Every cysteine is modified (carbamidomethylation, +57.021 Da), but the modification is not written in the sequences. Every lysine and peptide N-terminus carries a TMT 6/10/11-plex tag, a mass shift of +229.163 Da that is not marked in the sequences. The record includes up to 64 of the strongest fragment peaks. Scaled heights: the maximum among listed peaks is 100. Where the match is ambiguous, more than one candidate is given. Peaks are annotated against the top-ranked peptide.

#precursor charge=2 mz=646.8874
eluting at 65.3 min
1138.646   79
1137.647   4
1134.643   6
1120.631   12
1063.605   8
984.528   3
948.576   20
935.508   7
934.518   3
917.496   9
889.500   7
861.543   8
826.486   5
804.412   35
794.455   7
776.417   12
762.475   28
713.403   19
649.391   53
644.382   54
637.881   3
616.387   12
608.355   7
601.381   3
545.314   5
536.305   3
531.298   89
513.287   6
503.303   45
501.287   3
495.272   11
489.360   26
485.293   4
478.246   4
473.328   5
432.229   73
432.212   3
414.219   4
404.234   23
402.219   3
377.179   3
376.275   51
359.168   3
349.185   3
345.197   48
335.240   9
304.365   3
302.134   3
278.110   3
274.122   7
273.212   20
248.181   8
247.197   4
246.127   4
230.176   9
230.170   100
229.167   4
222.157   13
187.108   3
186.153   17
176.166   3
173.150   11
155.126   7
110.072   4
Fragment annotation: {"187.108": "int. SV", "230.170": "tag ion", "246.127": "int. IC-CO", "274.122": "int. IC", "345.197": "b1+", "376.275": "y1+", "404.234": "a2+", "414.219": "b2-H2O+", "432.229": "b2+", "489.360": "y2+", "503.303": "a3+", "513.287": "b3-H2O+", "531.298": "b3+", "616.387": "a4+", "637.881": "precursor-H2O++", "644.382": "b4+", "649.391": "y3+", "762.475": "y4+", "776.417": "a5+", "804.412": "b5+", "861.543": "y5+", "889.500": "a6+", "917.496": "b6+", "948.576": "y6+"}
Hits:
1. DSVICLK	confident, 99%
Mods: only the fixed ones; Formula: C51[13C]8H103N11[15N]2O16S; Theoretical neutral mass: 1291.7576 Da; From protein: Complement decay-accelerating factor (CD55, P08174); Location: 77-83

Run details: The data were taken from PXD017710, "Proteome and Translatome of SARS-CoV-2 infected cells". The sample is from Homo sapiens. The sample: run type: fraction series; material: cells; fraction: 5. Digestion protease: trypsin. Instrument and fragmentation method: Q Exactive HF, HCD.